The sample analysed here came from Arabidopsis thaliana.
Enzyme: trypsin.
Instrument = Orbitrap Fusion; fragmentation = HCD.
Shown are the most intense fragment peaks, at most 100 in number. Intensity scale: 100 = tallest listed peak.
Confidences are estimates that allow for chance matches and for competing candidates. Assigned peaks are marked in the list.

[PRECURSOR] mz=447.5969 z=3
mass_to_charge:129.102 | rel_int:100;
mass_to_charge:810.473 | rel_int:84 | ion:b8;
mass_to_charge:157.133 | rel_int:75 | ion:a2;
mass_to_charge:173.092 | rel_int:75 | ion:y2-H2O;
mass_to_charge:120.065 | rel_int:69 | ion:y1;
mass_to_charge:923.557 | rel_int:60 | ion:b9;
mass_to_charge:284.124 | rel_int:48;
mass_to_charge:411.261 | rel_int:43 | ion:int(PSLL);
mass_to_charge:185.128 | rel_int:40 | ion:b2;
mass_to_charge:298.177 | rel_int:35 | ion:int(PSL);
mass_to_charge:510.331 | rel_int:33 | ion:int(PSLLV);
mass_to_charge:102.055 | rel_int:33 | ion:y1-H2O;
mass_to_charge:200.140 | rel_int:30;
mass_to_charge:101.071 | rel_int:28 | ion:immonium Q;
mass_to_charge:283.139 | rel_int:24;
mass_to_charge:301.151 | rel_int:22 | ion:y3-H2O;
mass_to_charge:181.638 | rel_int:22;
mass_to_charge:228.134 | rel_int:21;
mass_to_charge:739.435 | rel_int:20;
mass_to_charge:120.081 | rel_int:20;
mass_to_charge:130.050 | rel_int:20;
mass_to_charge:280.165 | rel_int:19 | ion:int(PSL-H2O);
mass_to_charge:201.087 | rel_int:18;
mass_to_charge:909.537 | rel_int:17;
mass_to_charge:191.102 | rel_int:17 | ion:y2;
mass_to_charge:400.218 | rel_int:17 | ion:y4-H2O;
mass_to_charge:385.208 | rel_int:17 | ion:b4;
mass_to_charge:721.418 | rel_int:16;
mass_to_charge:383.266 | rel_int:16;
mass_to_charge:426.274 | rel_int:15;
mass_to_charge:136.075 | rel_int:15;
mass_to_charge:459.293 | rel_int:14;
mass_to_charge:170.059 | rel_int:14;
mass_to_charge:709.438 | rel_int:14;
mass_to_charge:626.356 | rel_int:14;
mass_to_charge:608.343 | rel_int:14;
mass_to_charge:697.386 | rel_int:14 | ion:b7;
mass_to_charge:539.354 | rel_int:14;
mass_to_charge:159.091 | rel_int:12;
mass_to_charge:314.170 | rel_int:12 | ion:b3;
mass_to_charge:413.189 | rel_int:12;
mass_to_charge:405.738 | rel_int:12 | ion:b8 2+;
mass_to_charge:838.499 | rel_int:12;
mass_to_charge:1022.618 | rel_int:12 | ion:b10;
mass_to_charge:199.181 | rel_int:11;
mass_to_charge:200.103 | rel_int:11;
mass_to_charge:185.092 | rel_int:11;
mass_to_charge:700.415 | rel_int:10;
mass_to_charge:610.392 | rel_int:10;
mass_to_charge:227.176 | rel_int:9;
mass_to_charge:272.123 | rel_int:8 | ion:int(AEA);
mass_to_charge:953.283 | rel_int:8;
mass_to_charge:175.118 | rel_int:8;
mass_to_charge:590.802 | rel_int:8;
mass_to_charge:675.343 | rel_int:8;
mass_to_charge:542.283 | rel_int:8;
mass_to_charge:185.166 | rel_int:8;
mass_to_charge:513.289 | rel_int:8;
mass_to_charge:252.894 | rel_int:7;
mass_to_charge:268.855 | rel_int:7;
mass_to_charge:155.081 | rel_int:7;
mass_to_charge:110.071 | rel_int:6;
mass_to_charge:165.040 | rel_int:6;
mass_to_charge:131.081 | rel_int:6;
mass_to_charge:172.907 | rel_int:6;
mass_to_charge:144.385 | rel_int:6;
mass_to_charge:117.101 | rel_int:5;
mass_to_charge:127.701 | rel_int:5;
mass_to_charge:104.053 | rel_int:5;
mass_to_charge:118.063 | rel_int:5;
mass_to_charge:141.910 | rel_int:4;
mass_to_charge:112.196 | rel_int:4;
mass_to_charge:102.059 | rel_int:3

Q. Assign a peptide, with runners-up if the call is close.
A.
#1 LAEAKPSLLVQAT [near certain, 99%]

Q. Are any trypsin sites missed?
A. Missed sites: 0.

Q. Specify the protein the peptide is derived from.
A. DEAD-box ATP-dependent RNA helicase 35 (RH35, Q9LU46), residues 47 to 59.

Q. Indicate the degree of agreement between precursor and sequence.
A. The deviation from the calculated m/z of 447.5976 is -1.7 ppm.

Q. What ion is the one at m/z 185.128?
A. The peak at m/z 185.128 is the ion b2, which here means the first 2 residues (LA), charge 1+.